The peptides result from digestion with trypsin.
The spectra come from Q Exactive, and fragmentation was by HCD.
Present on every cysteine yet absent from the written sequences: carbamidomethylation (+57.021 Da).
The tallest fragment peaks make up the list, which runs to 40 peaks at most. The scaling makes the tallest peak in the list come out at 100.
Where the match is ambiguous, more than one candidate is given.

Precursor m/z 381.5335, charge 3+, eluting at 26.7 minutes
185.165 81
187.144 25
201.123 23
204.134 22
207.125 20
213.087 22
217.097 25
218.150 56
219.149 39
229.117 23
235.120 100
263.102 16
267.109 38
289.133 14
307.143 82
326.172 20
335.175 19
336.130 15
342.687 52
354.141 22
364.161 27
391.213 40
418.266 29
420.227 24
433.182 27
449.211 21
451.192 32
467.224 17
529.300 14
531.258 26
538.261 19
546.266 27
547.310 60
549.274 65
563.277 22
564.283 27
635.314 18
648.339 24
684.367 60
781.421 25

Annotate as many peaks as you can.
y(2)-NH3 (201.123) | y(2) (218.150) | a(2) (219.149) | internal HES-H2O (336.130) | y(6)++ (342.687) | internal HES (354.141) | internal PHE (364.161) | y(7)++ (391.213) | y(4) (418.266) | internal PHES (451.192) | internal HESI (467.224) | y(5)-H2O (529.300) | y(5) (547.310) | internal PHESIA (635.314) | y(6) (684.367) | y(7) (781.421)

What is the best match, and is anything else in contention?
VFDPHESIAK
Estimated probability: 0.99